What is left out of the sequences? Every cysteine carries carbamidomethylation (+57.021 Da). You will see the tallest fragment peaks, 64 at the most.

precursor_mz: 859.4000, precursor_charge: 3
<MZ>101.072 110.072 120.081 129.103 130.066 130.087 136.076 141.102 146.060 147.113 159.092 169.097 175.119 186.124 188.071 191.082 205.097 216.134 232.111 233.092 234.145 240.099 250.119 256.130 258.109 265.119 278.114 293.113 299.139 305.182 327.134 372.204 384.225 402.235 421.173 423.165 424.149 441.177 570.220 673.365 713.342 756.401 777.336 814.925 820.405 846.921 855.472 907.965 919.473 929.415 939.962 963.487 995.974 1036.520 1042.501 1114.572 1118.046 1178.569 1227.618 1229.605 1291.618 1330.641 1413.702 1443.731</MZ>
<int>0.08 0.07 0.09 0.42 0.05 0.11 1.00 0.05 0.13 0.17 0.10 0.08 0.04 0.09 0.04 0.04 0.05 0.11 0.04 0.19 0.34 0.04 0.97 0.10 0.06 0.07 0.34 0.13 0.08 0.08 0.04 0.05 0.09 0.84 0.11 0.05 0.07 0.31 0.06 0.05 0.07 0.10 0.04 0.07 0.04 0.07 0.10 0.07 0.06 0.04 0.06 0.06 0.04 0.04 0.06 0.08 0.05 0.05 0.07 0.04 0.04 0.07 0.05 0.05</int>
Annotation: {"101.072": "Q immonium", "129.103": "y_1-18", "130.087": "y_1-17", "136.076": "Y immonium", "141.102": "internal PA-28", "147.113": "y_1", "159.092": "W immonium", "169.097": "internal PA", "186.124": "internal GK", "216.134": "y_2-18", "234.145": "y_2", "240.099": "internal EQ-18", "250.119": "a_2", "256.130": "internal PAS", "258.109": "internal EQ", "265.119": "internal YE-28", "278.114": "b_2", "293.113": "internal YE", "299.139": "internal YY-28", "305.182": "y_3", "327.134": "internal YY", "372.204": "internal WGK", "384.225": "y_4-18", "402.235": "y_4", "421.173": "internal YEQ", "423.165": "b_3-18", "424.149": "b_3-17", "441.177": "b_3", "570.220": "b_4", "673.365": "y_6", "756.401": "y_7-64", "814.925": "y_15-64^2", "820.405": "y_7", "846.921": "y_15^2", "855.472": "y_8-64", "907.965": "y_16-64^2", "919.473": "y_8", "939.962": "y_16^2", "1114.572": "y_10-64", "1178.569": "y_10", "1330.641": "y_12-64", "1443.731": "y_13-64"}
Possible identities:
#1 NYYEQWGKLTDCVVM(+15.99)RDPASK (confidence 99%)
Mods: oxidation on M15
Formula: C112H170N30O36S2
Cleavages seen: 13 of 20
Protein match: Heterogeneous nuclear ribonucleoproteins A2/B1 (HNRNPA2B1, P22626)
Protein positions: 39-59
Order not fixed by the main ion series: N1-Y2, G7-D11, C12-V13, R16-D17

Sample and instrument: The material is from Homo sapiens. Sample details: material: peripheral blood mononuclear cells; treatment: untreated control; extract: nuclear proteins; method: Q Exactive LC-MS/MS. Protein cleavage by trypsin. The fragmentation method was HCD.